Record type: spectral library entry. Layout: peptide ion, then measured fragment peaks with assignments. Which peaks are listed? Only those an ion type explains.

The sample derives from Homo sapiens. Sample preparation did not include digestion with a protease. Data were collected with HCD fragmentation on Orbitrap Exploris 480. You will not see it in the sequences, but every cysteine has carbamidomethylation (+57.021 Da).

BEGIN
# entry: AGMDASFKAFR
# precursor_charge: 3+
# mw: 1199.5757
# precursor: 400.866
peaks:
(120.081; 334) imm F
(129.066; 423) b2
(131.082; 53) int AS-28
(141.066; 77) int AS-18
(158.093; 46) y1-17
(159.077; 278) int AS
(161.074; 636) int GM-28
(175.119; 311) y1
(187.072; 198) int DA
(189.069; 343) int GM
(219.080; 97) int MD-28
(247.075; 282) int MD
(256.093; 62) int DAS-18
(261.162; 76) y4(2+)
(274.104; 122) int DAS
(276.171; 88) int FK
(304.097; 482) int GMD
(318.112; 96) int MDA
(322.188; 160) y2
(334.698; 106) y5(2+)
(375.136; 48) b4
(378.213; 366) y6(2+)
(393.225; 627) y3
(404.724; 83) y7-18(2+)
(413.733; 502) y7(2+)
(462.242; 85) y8-18(2+)
(471.246; 712) y8(2+)
(504.293; 58) y4-17
(521.320; 651) y4
(536.767; 211) y9(2+)
(556.274; 48) y10-18(2+)
(565.277; 471) y10(2+)
(651.364; 47) y5-17
(668.388; 668) y5
(737.413; 52) y6-18
(738.397; 80) y6-17
(755.421; 979) y6
(826.457; 530) y7
(923.469; 85) y8-18
(924.469; 93) y8-18 isotope
(941.485; 999) y8
END
Confidence: high